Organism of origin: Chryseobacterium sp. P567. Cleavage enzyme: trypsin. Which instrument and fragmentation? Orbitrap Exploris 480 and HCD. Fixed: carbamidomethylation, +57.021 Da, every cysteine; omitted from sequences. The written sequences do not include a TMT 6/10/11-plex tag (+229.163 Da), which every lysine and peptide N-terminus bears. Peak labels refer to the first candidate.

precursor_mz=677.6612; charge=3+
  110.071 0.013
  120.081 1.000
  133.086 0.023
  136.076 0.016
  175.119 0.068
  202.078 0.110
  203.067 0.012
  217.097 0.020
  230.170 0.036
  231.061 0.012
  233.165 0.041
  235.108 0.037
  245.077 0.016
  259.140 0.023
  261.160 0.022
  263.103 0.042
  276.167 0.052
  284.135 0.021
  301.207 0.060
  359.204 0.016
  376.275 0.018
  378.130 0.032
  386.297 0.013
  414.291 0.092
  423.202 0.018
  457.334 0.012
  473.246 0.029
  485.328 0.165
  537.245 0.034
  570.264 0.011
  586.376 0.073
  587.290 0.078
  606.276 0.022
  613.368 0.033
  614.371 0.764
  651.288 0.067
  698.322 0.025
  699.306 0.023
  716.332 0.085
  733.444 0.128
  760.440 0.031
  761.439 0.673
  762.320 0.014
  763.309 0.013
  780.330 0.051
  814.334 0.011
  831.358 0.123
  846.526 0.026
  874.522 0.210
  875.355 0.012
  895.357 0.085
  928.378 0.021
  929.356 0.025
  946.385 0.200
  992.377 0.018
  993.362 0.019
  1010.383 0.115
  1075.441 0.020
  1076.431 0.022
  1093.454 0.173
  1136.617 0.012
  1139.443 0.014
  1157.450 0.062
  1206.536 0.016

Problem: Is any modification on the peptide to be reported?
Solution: Yep: oxidation on M13.

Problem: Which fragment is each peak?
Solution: 120.081 Imm-F, 175.119 y1, 203.067 internal DD-CO, 230.170 intact tag, 231.061 internal DD, 233.165 internal FL-CO, 235.108 internal FD-CO, 245.077 internal DE, 259.140 y2-NH3, 261.160 internal FL, 263.103 internal FD, 276.167 y2, 301.207 b1, 359.204 y3-CH4SO, 378.130 internal FDD, 386.297 a2, 414.291 b2, 423.202 y3, 457.334 a3, 473.246 y4-CH4SO, 485.328 b3, 537.245 y4, 586.376 a4, 587.290 y5-CH4SO, 614.371 b4, 651.288 y5, 716.332 y6-CH4SO, 733.444 a5, 761.439 b5, 762.320 y6-H2O, 763.309 y6-NH3, 780.330 y6, 831.358 y7-CH4SO, 846.526 a6, 874.522 b6, 895.357 y7, 946.385 y8-CH4SO, 992.377 y8-H2O, 993.362 y8-NH3, 1010.383 y8, 1093.454 y9-CH4SO, 1136.617 b8, 1139.443 y9-H2O, 1157.450 y9, 1206.536 y10-CH4SO

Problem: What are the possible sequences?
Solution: {"ALAEFLFDDENNM[Oxidation]TR": 0.99}

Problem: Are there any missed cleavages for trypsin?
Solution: It has none.

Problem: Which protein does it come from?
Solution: Chaperone protein ClpB (clpB, A0A0N0ZT06, Chryseobacterium indologenes), residues 613 to 627; the same sequence is also encoded elsewhere (other genes: 1).

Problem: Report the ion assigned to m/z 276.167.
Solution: m/z 276.167 is assigned as y2, that is, the last 2 residues (TR), charge 1+.

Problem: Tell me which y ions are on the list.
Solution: y1, y2, y3, y4, y5, y6, y7, y8 and y9.